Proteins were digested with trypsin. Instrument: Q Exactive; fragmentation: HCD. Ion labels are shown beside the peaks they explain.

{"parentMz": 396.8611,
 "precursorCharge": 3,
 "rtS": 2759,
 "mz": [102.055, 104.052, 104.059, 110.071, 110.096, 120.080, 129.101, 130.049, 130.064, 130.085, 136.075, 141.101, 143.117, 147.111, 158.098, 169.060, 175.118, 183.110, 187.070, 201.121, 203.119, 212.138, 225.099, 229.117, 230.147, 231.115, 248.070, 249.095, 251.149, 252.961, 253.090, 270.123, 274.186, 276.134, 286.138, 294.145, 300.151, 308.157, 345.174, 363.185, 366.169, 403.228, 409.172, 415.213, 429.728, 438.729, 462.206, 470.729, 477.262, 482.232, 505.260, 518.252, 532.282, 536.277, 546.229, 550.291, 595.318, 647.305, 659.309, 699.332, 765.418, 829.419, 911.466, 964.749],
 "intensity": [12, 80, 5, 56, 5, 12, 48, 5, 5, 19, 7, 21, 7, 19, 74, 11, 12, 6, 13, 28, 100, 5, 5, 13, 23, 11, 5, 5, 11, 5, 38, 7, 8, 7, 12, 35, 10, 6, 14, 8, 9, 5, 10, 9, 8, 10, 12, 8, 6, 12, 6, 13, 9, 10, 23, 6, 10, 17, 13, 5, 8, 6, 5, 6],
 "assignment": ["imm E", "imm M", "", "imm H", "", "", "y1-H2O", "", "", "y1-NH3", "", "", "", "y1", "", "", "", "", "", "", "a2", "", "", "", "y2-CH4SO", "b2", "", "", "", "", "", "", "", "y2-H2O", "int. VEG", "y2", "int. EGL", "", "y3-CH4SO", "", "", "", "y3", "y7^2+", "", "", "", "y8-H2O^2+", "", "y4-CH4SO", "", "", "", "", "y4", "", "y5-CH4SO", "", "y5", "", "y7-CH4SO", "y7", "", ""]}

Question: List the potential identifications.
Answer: MVEGLLHDM[+15.9949]K
Probability correct: 0.99
Also possible: none close

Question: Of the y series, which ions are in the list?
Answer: y1, y2, y3, y4, y5 and y7.

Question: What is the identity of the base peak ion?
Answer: m/z 203.119 = a2; the first 2 residues (MV), charge 1+, minus CO.

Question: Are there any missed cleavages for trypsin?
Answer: None present.